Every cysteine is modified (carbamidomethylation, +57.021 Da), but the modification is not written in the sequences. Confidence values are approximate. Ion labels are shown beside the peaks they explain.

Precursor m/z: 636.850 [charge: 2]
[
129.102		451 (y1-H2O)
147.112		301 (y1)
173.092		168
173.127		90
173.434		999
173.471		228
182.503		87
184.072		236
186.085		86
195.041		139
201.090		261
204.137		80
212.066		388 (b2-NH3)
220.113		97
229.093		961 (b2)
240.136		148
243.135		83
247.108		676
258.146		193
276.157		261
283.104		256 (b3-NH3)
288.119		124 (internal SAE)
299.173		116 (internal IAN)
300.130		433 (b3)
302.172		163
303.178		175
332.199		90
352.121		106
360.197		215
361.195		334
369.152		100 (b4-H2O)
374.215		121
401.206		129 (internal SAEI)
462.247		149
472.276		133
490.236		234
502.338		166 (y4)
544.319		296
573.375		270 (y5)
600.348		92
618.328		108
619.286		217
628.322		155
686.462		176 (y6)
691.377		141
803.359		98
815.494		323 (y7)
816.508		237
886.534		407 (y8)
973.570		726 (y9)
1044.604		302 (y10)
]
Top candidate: NNASAEIANLKK
Est. probability: 0.99
Other possibilities: none
PTMs: none | Molecular formula: C53H93N17O19 | Theoretical neutral mass: 1271.6834 Da | Explained intensity: 45% | Cleavages seen: 8 of 11 | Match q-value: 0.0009 | Taxon: Fusobacterium nucleatum | Precursor neutral mass: 1271.685 Da | Order taken from the database: N9-K11

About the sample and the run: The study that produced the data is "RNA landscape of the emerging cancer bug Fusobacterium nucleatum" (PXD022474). The sample was sourced from Fusobacterium nucleatum subsp. nucleatum ATCC 23726. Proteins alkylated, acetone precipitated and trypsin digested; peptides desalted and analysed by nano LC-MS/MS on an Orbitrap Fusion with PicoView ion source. Conditions of this sample: strain: ATCC 23726. Cleavage enzyme: trypsin. Spectra were recorded on Orbitrap Fusion using HCD fragmentation.